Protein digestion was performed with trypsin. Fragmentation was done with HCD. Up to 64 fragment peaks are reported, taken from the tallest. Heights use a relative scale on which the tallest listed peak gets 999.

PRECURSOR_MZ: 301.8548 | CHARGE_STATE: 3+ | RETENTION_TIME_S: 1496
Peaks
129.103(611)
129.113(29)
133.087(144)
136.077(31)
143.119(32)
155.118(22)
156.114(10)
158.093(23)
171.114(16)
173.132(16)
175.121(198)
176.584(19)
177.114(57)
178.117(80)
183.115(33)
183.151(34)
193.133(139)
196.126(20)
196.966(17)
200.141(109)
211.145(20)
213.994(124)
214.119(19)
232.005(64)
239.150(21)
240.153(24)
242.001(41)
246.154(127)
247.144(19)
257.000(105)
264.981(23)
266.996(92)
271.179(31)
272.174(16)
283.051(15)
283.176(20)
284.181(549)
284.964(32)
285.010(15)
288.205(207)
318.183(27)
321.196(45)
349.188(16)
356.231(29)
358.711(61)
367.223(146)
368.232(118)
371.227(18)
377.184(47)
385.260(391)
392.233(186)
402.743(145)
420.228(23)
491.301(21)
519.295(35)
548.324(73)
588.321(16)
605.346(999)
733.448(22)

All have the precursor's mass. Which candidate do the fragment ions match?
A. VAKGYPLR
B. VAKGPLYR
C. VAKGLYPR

The answer is A, VAKGYPLR.

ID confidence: 99%
Fragment matches: y1 at 175.121; y2 at 288.205; y3 at 385.260; y3^2 at 193.133; y4 at 548.324; y5 at 605.346; y6 at 733.448; y6^2 at 367.223; y7^2 at 402.743; b2 at 171.114; b4 at 356.231; b5 at 519.295; y1-17 at 158.093; y2-17 at 271.179; y3-17 at 368.232; y5-17 at 588.321; y6-17^2 at 358.711; a2 at 143.119; a5 at 491.301; int. PL-28 at 183.151; int. AK at 200.141; int. PL at 211.145; int. KGY at 349.188; int. AKGY at 420.228; imm. Y at 136.077